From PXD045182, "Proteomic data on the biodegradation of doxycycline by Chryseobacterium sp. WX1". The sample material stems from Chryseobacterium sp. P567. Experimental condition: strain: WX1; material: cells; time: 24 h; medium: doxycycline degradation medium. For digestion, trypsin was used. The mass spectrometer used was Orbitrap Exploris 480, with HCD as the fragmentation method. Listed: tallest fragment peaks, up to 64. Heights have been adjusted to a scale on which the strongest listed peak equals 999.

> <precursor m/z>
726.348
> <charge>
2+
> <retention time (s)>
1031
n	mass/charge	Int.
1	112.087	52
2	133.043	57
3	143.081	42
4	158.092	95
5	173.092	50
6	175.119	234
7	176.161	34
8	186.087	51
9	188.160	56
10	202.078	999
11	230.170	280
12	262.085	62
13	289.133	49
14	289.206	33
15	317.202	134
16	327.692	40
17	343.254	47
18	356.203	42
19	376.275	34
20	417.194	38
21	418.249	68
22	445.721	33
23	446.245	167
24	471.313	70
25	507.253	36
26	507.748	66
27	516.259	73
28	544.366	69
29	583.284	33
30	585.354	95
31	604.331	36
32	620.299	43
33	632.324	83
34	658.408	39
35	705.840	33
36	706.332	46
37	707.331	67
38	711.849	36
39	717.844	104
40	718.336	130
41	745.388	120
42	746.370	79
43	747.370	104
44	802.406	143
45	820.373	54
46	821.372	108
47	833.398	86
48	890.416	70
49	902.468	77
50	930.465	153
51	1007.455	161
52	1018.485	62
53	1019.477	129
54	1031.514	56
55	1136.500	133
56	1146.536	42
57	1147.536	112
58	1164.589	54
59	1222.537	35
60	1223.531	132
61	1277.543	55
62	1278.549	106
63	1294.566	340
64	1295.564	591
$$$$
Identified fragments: 175.119 [y1+], 706.332 [y6+], 820.373 [y7+], 317.202 [b1+], 446.245 [b2+], 632.324 [b3+], 746.370 [b4+], 833.398 [b5+], 890.416 [b6+], 1018.485 [b7+], 1146.536 [b8+], 158.092 [y1-NH3+], 289.133 [y2-NH3+], 417.194 [y3-NH3+], 289.206 [a1+], 418.249 [a2+], 604.331 [a3+], 112.087 [Imm-R-NH3], 230.170 [intact tag]
Possible sequences: {"(tmt)-SEWNSGQQMR": "99%"}
Mods: a TMT 6/10/11-plex tag on the N-terminus | Formula: C57[13C]4H95N18[15N]O20S | Intensity explained: 25% | Bond coverage: 9 of 9 | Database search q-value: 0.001 | Precursor neutral mass: 1450.681 Da | Stretches of unproven order: none